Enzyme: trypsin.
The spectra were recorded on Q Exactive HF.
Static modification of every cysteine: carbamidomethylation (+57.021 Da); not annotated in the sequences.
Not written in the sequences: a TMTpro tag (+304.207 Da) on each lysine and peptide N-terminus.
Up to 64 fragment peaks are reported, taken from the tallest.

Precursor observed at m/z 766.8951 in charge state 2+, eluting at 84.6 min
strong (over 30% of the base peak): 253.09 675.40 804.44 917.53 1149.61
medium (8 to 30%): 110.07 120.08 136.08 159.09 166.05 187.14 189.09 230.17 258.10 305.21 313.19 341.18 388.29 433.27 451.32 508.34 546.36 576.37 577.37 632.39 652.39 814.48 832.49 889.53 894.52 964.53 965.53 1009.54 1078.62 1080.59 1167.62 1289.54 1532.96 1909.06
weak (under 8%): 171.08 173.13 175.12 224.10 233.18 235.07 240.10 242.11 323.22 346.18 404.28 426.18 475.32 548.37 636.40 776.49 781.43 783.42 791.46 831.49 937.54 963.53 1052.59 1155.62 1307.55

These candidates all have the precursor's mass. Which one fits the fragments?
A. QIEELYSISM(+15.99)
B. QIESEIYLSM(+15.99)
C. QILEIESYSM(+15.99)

Which one? A, QIEELYSISM(+15.99).

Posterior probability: 99%
Assignments: imm Y at 136.08 | y1 at 166.05 | y2-CH4SO at 189.09 | y2-H2O at 235.07 | y2 at 253.09 | intact tag at 305.21 | b1 at 433.27 | b2 at 546.36 | b3 at 675.40 | b4 at 804.44 | a5 at 889.53 | b5 at 917.53 | a6 at 1052.59 | b6 at 1080.59 | b7-H2O at 1149.61 | b7 at 1167.62